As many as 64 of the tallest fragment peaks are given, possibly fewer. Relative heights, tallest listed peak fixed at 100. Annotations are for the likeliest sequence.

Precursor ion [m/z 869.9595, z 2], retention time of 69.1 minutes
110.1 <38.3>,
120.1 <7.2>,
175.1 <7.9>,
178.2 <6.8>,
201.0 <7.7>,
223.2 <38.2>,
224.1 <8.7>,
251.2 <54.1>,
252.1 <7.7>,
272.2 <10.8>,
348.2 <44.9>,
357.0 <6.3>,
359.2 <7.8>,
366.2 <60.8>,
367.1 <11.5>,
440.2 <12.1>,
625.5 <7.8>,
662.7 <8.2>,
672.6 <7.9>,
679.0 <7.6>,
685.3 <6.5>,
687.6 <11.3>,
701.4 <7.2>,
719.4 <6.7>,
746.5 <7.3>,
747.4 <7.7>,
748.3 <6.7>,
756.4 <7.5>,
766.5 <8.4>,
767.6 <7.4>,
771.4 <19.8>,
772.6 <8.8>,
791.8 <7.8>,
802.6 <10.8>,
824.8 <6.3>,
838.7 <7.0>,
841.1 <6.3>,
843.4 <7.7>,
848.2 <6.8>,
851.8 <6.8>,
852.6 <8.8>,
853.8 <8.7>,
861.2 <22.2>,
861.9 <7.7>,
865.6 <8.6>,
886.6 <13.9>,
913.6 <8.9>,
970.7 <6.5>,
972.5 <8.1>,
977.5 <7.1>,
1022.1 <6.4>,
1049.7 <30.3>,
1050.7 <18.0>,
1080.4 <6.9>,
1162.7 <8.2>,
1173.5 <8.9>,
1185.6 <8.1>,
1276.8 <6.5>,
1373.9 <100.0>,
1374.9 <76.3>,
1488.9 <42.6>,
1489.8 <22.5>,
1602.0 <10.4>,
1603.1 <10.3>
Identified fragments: 175.1 is y1+ +R, 272.2 is y2+ +P, 359.2 is y3+ +S, 771.4 is y7+, 886.6 is y8+ +D, 1049.7 is y9+ +Y, 1162.7 is y10+ +I, 1276.8 is y11+ +N, 1373.9 is y12+ +P, 687.6 is y12++, 1488.9 is y13+ +D, 1602.0 is y14+ +L, 251.2 is b2+ +HL, 366.2 is b3+ +D, 348.2 is b3-H2O+, 223.2 is a2+, 662.7 is a6+, 861.2 is parent-H2O++, 367.1 is b3+ M+1, 772.6 is y7+ M+1, 1374.9 is y12+ M+1, 1489.8 is y13+ M+1, 1603.1 is y14+ M+1
Proposed peptide: HLDPNIYDVTVISPR
Certainty: firm
Modifications: none | Calculated mass: 1737.9050 Da | Error: -0.3 ppm | Backbone bonds with an ion: 11 of 14 | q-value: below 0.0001 | From protein: NADH:ubiquinone reductase (non-electrogenic) (TGME49_288830, S8EWS1) | Species: Toxoplasma gondii

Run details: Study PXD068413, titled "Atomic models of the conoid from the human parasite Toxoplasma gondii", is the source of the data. This sample is of Toxoplasma gondii origin. Peptides were produced with trypsin as the protease. Note that the instrument was Orbitrap Eclipse. Fragment masses are of low resolution, good to about 0.5 m/z.